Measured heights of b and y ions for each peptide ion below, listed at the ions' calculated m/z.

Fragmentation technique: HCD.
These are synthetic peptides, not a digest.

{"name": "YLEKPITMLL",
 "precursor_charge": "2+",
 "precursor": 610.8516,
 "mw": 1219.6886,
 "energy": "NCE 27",
 "peaks": [[132.102, 19, "y1"], [245.186, 22, "y2"], [277.155, 16, "b2"], [406.197, 6, "b3"], [488.762, 9, "b8^2+"], [815.506, 8, "y7"], [845.477, 29, "b7"], [944.549, 21, "y8"], [976.517, 100, "b8"], [1089.601, 21, "b9"]]}

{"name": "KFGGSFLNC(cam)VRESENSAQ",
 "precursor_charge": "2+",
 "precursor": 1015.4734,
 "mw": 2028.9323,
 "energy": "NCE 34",
 "peaks": [[147.076, 100, "y1"], [218.114, 34, "y2"], [276.171, 48, "b2"], [305.146, 8, "y3"], [333.192, 27, "b3"], [390.214, 11, "b4"], [477.246, 20, "b5"], [624.314, 25, "b6"], [698.346, 4, "b12^2+"], [737.398, 26, "b7"], [741.862, 5, "b13^2+"], [806.383, 19, "b14^2+"], [851.441, 18, "b8"], [863.404, 30, "b15^2+"], [906.920, 28, "b16^2+"], [920.407, 62, "y8"], [942.439, 26, "b17^2+"], [951.426, 10, "y17^2+"], [1011.472, 7, "b9"], [1019.475, 29, "y9"], [1110.540, 9, "b10"], [1179.506, 52, "y10"], [1266.641, 5, "b11"], [1293.549, 78, "y11"], [1406.633, 34, "y12"], [1553.701, 11, "y13"]]}

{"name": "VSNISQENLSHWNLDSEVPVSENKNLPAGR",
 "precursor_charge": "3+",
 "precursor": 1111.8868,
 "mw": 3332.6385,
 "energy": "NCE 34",
 "peaks": [[175.119, 4, "y1"], [187.108, 5, "b2"], [232.140, 3, "y2"], [301.151, 24, "b3"], [303.178, 2, "y3"], [378.230, 1, "y7^2+"], [400.230, 36, "y4"], [414.235, 8, "b4"], [435.251, 2, "y8^2+"], [501.267, 2, "b5"], [513.314, 10, "y5"], [543.289, 14, "y10^2+"], [592.823, 3, "y11^2+"], [627.357, 17, "y6"], [629.325, 1, "b6"], [641.349, 52, "y12^2+"], [690.883, 6, "y13^2+"], [755.452, 6, "y7"], [758.368, 3, "b7"], [798.921, 2, "y15^2+"], [856.434, 1, "y16^2+"], [869.495, 14, "y8"], [872.411, 1, "b8"], [912.929, 2, "b16^2+"], [969.998, 1, "y18^2+"], [977.451, 1, "b17^2+"], [985.495, 2, "b9"], [998.538, 7, "y9"], [1063.037, 1, "y19^2+"], [1085.570, 23, "y10"], [1131.567, 4, "y20^2+"], [1175.083, 2, "y21^2+"], [1184.638, 9, "y11"], [1209.586, 5, "b11"], [1231.625, 2, "y22^2+"], [1281.691, 100, "y12"], [1288.646, 2, "y23^2+"], [1353.167, 1, "y24^2+"], [1380.759, 8, "y13"], [1395.665, 3, "b12"], [1460.713, 6, "y26^2+"], [1596.834, 5, "y15"], [1622.792, 2, "b14"], [1711.861, 3, "y16"], [1737.819, 2, "b15"], [1938.988, 2, "y18"], [1953.894, 2, "b17"]]}

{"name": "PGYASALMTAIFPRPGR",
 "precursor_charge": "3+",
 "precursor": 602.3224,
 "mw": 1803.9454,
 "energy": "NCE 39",
 "peaks": [[155.081, 54, "b2"], [175.119, 100, "y1"], [318.145, 17, "b3"], [329.193, 13, "y3"], [457.272, 7, "y8^2+"], [485.294, 7, "y4"], [573.316, 18, "y10^2+"], [582.347, 14, "y5"], [629.858, 14, "y11^2+"], [708.893, 21, "y13^2+"], [729.415, 9, "y6"], [744.411, 25, "y14^2+"], [825.943, 8, "y15^2+"], [854.454, 17, "y16^2+"], [913.537, 7, "y8"], [1014.584, 9, "y9"], [1145.625, 10, "y10"]]}

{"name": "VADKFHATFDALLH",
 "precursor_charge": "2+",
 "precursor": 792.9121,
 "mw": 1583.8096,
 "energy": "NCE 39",
 "peaks": [[156.077, 100, "y1"], [171.113, 6, "b2"], [269.161, 18, "y2"], [286.140, 4, "b3"], [382.245, 2, "y3"], [414.235, 3, "b4"], [435.727, 1, "b8^2+"], [444.235, 2, "y8^2+"], [453.282, 2, "y4"], [509.261, 1, "b9^2+"], [512.764, 1, "y9^2+"], [561.303, 8, "b5"], [566.775, 5, "b10^2+"], [568.309, 1, "y5"], [586.298, 1, "y10^2+"], [602.293, 1, "b11^2+"], [698.362, 4, "b6"], [715.377, 1, "y6"], [769.399, 4, "b7"], [816.425, 1, "y7"], [870.447, 2, "b8"], [887.462, 1, "y8"], [1017.515, 1, "b9"], [1024.521, 1, "y9"], [1132.542, 2, "b10"], [1171.589, 1, "y10"], [1203.579, 4, "b11"], [1316.663, 2, "b12"]]}

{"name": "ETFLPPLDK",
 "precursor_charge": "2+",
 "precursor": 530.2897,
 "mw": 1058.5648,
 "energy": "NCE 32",
 "peaks": [[147.113, 1, "y1"], [231.098, 5, "b2"], [262.140, 2, "y2"], [285.168, 4, "y5^2+"], [341.710, 1, "y6^2+"], [375.224, 1, "y3"], [378.166, 4, "b3"], [472.277, 11, "y4"], [491.250, 1, "b4"], [569.329, 100, "y5"], [682.413, 9, "y6"], [829.482, 7, "y7"], [930.529, 1, "y8"]]}

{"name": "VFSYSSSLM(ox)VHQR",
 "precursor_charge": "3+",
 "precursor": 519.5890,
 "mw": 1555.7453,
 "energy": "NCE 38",
 "peaks": [[175.119, 91, "y1"], [247.144, 49, "b2"], [303.178, 63, "y2"], [400.216, 8, "y6^2+"], [440.236, 100, "y3"], [443.732, 9, "y7^2+"], [530.764, 12, "y9^2+"], [539.305, 82, "y4"], [686.340, 55, "y5"], [799.424, 16, "y6"], [886.456, 34, "y7"], [973.488, 41, "y8"], [1060.520, 63, "y9"]]}

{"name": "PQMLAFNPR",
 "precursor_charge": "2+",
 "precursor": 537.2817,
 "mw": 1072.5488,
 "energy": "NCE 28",
 "peaks": [[175.119, 2, "y1"], [226.119, 100, "b2"], [272.172, 9, "y2"], [357.159, 32, "b3"], [359.206, 1, "y6^2+"], [386.215, 9, "y3"], [470.243, 13, "b4"], [488.755, 9, "y8^2+"], [533.283, 26, "y4"], [541.280, 7, "b5"], [604.320, 44, "y5"], [688.349, 2, "b6"], [717.404, 41, "y6"], [802.392, 2, "b7"], [848.445, 98, "y7"], [976.503, 16, "y8"]]}

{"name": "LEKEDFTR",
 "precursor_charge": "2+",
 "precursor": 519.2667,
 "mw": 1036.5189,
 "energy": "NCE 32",
 "peaks": [[175.119, 18, "y1"], [243.134, 22, "b2"], [276.167, 5, "y2"], [371.229, 2, "b3"], [398.203, 83, "y6^2+"], [423.235, 32, "y3"], [462.725, 22, "y7^2+"], [500.271, 7, "b4"], [538.262, 41, "y4"], [615.298, 3, "b5"], [667.305, 99, "y5"], [762.367, 2, "b6"], [795.400, 100, "y6"], [924.442, 30, "y7"]]}

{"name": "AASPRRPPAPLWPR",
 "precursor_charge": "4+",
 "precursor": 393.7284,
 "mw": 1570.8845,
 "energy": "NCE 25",
 "peaks": [[136.589, 3, "y2^2+"], [143.081, 3, "b2"], [175.119, 18, "y1"], [272.172, 71, "y2"], [302.175, 4, "b9^3+"], [334.698, 3, "y5^2+"], [417.241, 2, "b8^2+"], [434.247, 2, "b12^3+"], [448.267, 1, "y11^3+"], [452.759, 100, "b9^2+"], [458.251, 35, "y3"], [467.269, 2, "y8^2+"], [477.277, 32, "y12^3+"], [500.956, 74, "y13^3+"], [501.286, 48, "b10^2+"], [557.828, 98, "b11^2+"], [571.335, 6, "y4"], [650.867, 3, "b12^2+"], [668.388, 3, "y5"]]}

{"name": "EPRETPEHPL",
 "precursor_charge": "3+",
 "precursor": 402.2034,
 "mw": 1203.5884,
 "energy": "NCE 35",
 "peaks": [[132.102, 5, "y1"], [227.103, 6, "b2"], [229.155, 100, "y2"], [296.658, 20, "y5^2+"], [366.214, 20, "y3"], [383.204, 6, "b3"], [592.309, 24, "y5"], [613.294, 4, "b5"], [710.347, 9, "b6"], [839.389, 5, "b7"]]}

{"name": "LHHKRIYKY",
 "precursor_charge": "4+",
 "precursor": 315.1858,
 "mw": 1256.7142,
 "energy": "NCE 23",
 "peaks": [[182.081, 4, "y1"], [251.150, 6, "b2"], [336.531, 15, "y7^3+"], [359.554, 4, "b8^3+"], [382.217, 100, "y8^3+"], [435.763, 6, "y6^2+"], [504.293, 7, "y7^2+"]]}

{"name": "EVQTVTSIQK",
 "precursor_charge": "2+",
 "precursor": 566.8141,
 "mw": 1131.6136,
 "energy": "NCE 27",
 "peaks": [[147.113, 18, "y1"], [229.118, 19, "b2"], [275.171, 15, "y2"], [288.671, 1, "y5^2+"], [338.205, 2, "y6^2+"], [357.177, 12, "b3"], [388.255, 7, "y3"], [388.729, 1, "y7^2+"], [452.759, 17, "y8^2+"], [458.225, 4, "b4"], [475.287, 29, "y4"], [502.293, 2, "y9^2+"], [557.293, 2, "b5"], [576.335, 100, "y5"], [658.341, 1, "b6"], [675.404, 34, "y6"], [776.451, 61, "y7"], [904.510, 31, "y8"], [986.515, 3, "b9"], [1003.578, 1, "y9"]]}